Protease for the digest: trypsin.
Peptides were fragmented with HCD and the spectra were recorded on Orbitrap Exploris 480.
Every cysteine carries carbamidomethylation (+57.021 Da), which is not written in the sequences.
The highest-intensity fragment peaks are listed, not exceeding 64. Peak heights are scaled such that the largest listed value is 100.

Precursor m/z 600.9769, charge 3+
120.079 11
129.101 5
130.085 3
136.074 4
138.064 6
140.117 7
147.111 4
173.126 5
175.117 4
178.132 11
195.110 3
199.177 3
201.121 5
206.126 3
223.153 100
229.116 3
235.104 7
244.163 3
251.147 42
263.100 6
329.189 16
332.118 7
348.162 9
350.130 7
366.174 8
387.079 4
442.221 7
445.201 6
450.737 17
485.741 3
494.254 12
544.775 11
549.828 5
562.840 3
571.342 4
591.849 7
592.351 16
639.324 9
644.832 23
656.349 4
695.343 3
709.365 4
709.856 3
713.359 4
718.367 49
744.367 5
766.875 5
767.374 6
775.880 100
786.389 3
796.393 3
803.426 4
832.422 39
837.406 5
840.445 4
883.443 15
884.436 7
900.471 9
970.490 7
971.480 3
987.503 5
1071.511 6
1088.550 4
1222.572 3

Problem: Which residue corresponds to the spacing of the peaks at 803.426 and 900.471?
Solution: The difference is 97.045, which corresponds to proline (P), residue mass 97.053.

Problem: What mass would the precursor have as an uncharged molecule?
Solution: 1799.909 Da, from (m/z − 1.00728) × 3.

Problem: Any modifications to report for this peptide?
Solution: No reportable modification.

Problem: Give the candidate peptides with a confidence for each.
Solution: HIDFSLTSPFGGGRPGR
Assignment confidence: 99%

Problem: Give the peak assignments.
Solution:
120.079 → immonium F
173.126 → int SL-CO
175.117 → y1+
201.121 → int SL
223.153 → a2+
229.116 → int ID
235.104 → int FS
251.147 → b2+
263.100 → int DF
329.189 → y3+
332.118 → int DFS-H2O
348.162 → b3-H2O+
350.130 → int DFS
366.174 → b3+
450.737 → y9++
485.741 → y10-NH3++
494.254 → y10++
544.775 → y11++
639.324 → y7-NH3+
644.832 → y13++
656.349 → y7+
695.343 → b6-H2O+
709.365 → y14-H2O++
709.856 → y14-NH3++
713.359 → b6+
718.367 → y14++
766.875 → y15-H2O++
767.374 → y15-NH3++
775.880 → y15++
786.389 → y8-NH3+
796.393 → b7-H2O+
803.426 → y8+
832.422 → y16++
883.443 → y9-NH3+
900.471 → y9+
987.503 → y10+
1071.511 → y11-NH3+
1088.550 → y11+

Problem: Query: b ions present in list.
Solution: b2, b3 and b6.

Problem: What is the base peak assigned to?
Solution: That peak, m/z 775.880, is y15++: the last 15 residues (DFSLTSPFGGGRPGR), charge 2+.

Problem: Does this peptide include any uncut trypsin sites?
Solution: No site was missed.